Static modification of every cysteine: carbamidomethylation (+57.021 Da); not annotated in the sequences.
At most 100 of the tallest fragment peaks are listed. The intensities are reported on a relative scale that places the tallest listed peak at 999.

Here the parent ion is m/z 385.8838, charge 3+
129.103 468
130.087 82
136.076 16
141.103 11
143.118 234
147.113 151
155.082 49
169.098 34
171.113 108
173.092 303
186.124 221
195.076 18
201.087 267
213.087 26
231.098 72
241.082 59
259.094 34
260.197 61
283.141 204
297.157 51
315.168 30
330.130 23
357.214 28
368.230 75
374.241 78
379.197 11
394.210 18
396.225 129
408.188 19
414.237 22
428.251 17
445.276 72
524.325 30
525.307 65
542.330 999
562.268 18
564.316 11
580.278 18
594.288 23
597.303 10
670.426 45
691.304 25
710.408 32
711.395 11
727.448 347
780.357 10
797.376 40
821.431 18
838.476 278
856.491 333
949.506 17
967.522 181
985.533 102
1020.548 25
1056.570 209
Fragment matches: 129.103 = y(1)-H2O; 130.087 = y(1)-NH3; 141.103 = PA-CO internal; 143.118 = a(2); 147.113 = y(1); 169.098 = PA internal; 171.113 = b(2); 173.092 = AE-CO internal; 186.124 = GK internal; 201.087 = AE internal; 231.098 = EE-CO internal; 241.082 = EE-H2O internal; 259.094 = EE internal; 260.197 = y(2); 283.141 = PAN internal; 297.157 = EGK-H2O internal; 315.168 = EGK internal; 330.130 = AEE internal; 357.214 = y(3)-NH3; 374.241 = y(3); 396.225 = PANL internal; 428.251 = y(4)-NH3; 445.276 = y(4); 525.307 = y(5)-NH3; 542.330 = y(5); 670.426 = y(6); 727.448 = y(7); 838.476 = y(8)-H2O; 856.491 = y(8); 967.522 = y(9)-H2O; 985.533 = y(9); 1056.570 = y(10)
Proposed sequence: VAEEGKPANLK [99%]
Modified residues: none
Molecular formula: C50H86N14O17
Theoretical neutral mass: 1154.6295 Da
Error: +0.0 ppm
Share of listed intensity explained: 91%
Source protein: Putative rRNA methyltransferase (LOC113506023, A0A7E5WV27)
Neutral mass: 1154.630 Da
Residues whose order the peaks leave open: none

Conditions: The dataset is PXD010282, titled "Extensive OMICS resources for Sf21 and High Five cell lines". Organisms in this study: Spodoptera frugiperda and Trichoplusia ni. Experimental condition: strain: High Five; material: cells; extract: tryptic peptides, high pH reversed-phase prefractionated; method: MaxQuant Andromeda peak list, HCD FTMS. Peptides were produced with trypsin as the protease. Fragment m/z values are singly charged equivalents where a charge could be assigned, and as recorded otherwise.